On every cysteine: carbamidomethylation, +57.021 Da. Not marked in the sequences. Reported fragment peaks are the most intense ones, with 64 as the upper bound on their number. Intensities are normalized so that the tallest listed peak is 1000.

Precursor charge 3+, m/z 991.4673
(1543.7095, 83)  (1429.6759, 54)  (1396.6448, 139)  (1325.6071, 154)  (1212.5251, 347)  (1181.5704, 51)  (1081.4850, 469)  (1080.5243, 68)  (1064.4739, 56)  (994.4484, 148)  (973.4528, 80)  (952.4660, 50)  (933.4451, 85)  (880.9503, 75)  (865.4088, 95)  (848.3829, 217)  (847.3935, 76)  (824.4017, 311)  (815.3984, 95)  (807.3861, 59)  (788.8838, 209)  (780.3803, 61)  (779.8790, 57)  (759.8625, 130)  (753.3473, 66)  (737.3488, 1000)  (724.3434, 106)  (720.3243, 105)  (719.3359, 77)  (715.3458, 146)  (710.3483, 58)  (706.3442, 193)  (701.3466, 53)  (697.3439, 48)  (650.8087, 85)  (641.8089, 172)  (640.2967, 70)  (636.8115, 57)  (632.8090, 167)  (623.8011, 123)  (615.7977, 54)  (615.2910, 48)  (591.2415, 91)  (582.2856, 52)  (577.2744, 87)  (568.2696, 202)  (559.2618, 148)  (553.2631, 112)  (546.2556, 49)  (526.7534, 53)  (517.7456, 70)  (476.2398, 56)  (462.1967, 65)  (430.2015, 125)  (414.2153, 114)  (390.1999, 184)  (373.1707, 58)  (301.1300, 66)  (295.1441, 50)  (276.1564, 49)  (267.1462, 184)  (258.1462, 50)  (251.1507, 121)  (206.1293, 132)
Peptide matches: {"LHYIGH[+15.9949]SQGATTFFALMSEQPSYNEK": "45%", "LH[+15.9949]YIGHSQGATTFFALMSEQPSYNEK": "15%", "something unlisted": "40%"}
The site of the modification is ambiguous.
Observed mass: 2971.380 Da
Identified fragments (first sequence): {"251.1507": "b2", "258.1462": "y2-H2O", "276.1564": "y2", "295.1441": "internal-FF", "301.1300": "internal-HY", "373.1707": "y3-NH3", "390.1999": "y3", "414.2153": "b3", "462.1967": "internal-PSYN", "553.2631": "y4", "582.2856": "b11-H2O^2", "591.2415": "internal-PSYNE", "632.8090": "b12-H2O^2", "640.2967": "y5", "641.8089": "b12^2", "706.3442": "b13-H2O^2", "715.3458": "b13^2", "719.3359": "y6-H2O", "720.3243": "y6-NH3", "737.3488": "y6", "779.8790": "b14-H2O^2", "780.3803": "b14-H2O^2+i", "788.8838": "b14^2", "815.3984": "b15-H2O^2", "824.4017": "b7", "847.3935": "y7-H2O", "848.3829": "y7-NH3", "865.4088": "y7", "880.9503": "b16^2", "952.4660": "b8", "973.4528": "y17-H2O^2", "994.4484": "y8", "1080.5243": "b10", "1081.4850": "y9", "1181.5704": "b11", "1212.5251": "y10", "1325.6071": "y11", "1396.6448": "y12", "1429.6759": "b13", "1543.7095": "y13"}

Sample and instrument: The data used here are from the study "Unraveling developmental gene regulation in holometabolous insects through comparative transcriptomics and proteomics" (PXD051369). Taxonomy: Bombyx mori. Protease for the digest: trypsin. Instrument and fragmentation method: Orbitrap Exploris 480, HCD.